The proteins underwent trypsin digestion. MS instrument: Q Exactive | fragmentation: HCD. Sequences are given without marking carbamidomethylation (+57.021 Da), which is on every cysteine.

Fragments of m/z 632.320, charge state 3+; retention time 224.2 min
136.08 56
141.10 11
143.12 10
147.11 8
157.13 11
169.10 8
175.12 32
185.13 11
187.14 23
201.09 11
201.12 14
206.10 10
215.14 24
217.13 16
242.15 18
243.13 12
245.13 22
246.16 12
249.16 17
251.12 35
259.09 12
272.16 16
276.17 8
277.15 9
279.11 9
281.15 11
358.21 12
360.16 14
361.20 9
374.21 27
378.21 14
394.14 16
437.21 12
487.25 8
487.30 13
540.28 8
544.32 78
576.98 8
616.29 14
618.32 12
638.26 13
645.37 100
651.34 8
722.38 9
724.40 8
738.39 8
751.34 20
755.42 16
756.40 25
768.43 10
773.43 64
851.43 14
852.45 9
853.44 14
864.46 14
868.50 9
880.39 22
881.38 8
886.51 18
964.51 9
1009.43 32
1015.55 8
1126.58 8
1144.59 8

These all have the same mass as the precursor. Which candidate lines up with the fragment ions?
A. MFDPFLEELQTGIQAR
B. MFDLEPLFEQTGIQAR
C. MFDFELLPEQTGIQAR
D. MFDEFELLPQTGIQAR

Option A, MFDPFLEELQTGIQAR. b and y ion matches: 16 for A, 9 for B, 9 for C and 9 for D.

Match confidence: probable, 90%
Fragment ions: y1 175.12 | int. LE-28 215.14 | int. PF-28 217.13 | int. LQ 242.15 | int. LE 243.13 | int. PF 245.13 | y2 246.16 | a2 251.12 | int. EE 259.09 | int. TGI 272.16 | b2 279.11 | int. PFL 358.21 | int. FDP 360.16 | y3 374.21 | y7-18^2 378.21 | b3 394.14 | y4 487.30 | y5 544.32 | int. PFLEE 616.29 | b5 638.26 | y6 645.37 | b6 751.34 | y7-18 755.42 | y7-17 756.40 | y7 773.43 | y8-18 868.50 | b7 880.39 | y8 886.51 | b8 1009.43 | y9 1015.55 | y10-18 1126.58 | y10 1144.59